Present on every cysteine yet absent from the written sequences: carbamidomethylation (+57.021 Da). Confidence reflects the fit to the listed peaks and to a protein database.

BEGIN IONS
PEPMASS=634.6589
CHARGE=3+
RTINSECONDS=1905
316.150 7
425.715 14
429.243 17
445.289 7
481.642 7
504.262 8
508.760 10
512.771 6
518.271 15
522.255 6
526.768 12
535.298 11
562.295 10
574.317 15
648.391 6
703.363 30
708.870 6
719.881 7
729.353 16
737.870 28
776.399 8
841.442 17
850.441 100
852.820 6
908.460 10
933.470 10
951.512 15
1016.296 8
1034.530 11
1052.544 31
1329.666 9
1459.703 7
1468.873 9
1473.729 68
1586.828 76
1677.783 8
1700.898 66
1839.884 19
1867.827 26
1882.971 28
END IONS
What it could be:
  SDLIGHVQTTFEEIQGK, 99%
Elemental formula: C83H132N22O29 | Theoretical neutral mass: 1900.9531 Da | Error: +1.0 ppm | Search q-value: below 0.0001 | Observed mass: 1900.955 Da | Residues the ladder does not order: S1-L3, H6-Q8, I14-K17
Assigned peaks: 316.150 b3; 425.715 y7 2+; 526.768 b10 2+; 574.317 y5; 703.363 y6; 708.870 y12 2+; 729.353 b13 2+; 841.442 y15-H2O 2+; 850.441 b8; 933.470 b9-H2O; 1034.530 b10-H2O; 1052.544 b10; 1473.729 y13; 1586.828 y14

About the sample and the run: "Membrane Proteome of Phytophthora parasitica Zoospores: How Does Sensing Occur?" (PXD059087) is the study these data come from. Derived from Phytophthora nicotianae. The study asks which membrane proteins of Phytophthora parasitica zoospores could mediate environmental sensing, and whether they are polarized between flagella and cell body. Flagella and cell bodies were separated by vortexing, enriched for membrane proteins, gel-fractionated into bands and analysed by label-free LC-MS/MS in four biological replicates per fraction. Sample details: material: zoospore flagella membrane fraction; time: zoospore stage; medium: V8 liquid medium, then 2% water agar for 7 days, zoospores released in water; extract: membrane-enriched (Mem-PER), SDS-PAGE gel band in-gel tryptic digest. Peptides were produced with trypsin as the protease. MS instrument: timsTOF Pro.